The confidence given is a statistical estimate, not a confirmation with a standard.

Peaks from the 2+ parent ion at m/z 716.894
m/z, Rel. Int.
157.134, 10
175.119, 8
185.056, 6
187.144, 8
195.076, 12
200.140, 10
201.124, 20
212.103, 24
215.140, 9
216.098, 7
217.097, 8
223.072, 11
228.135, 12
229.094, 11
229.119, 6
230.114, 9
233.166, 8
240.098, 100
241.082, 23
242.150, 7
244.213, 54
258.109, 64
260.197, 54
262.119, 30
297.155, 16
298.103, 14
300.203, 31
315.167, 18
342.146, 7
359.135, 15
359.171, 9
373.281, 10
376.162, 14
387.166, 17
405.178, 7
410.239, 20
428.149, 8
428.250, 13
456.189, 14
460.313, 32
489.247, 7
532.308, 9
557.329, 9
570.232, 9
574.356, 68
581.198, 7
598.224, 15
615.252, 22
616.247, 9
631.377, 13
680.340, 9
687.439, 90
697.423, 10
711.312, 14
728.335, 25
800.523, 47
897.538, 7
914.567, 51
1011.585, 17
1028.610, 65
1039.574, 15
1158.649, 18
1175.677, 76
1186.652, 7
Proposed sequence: EQFNNLLNSIIK (high)
Modifications: none
Molecular formula: C64H105N17O20
Calculated monoisotopic mass: 1431.7722 Da
Intensity explained: 70%
Neutral mass: 1431.773 Da
Interpreted peaks: 260.197 = y2 | 373.281 = y3 | 460.313 = y4 | 574.356 = y5 | 687.439 = y6 | 800.523 = y7 | 914.567 = y8 | 1028.610 = y9 | 1175.677 = y10 | 258.109 = b2 | 405.178 = b3 | 557.329 = y5-NH3 | 897.538 = y8-NH3 | 1011.585 = y9-NH3 | 1158.649 = y10-NH3 | 240.098 = b2-H2O | 241.082 = b2-NH3 | 387.166 = b3-H2O | 615.252 = b5-H2O | 728.335 = b6-H2O | 230.114 = a2 | 200.140 = internal NL-CO | 201.124 = internal SI | 228.135 = internal NL | 229.094 = internal NN | 262.119 = internal FN | 297.155 = internal LNS-H2O | 315.167 = internal LNS | 376.162 = internal FNN | 428.250 = internal LLNS | 489.247 = internal FNNL

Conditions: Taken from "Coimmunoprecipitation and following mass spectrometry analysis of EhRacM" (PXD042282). Derived from Entamoeba histolytica HM-1:IMSS. Experimental condition: strain: HM-1:IMSS; material: trophozoites; genotype: HA-EhRacM overexpression; treatment: DSP crosslinking; medium: BIS medium; extract: anti-HA co-immunoprecipitation eluate. Cleavage enzyme: trypsin. Measurements were performed with Orbitrap Fusion Lumos as the instrument.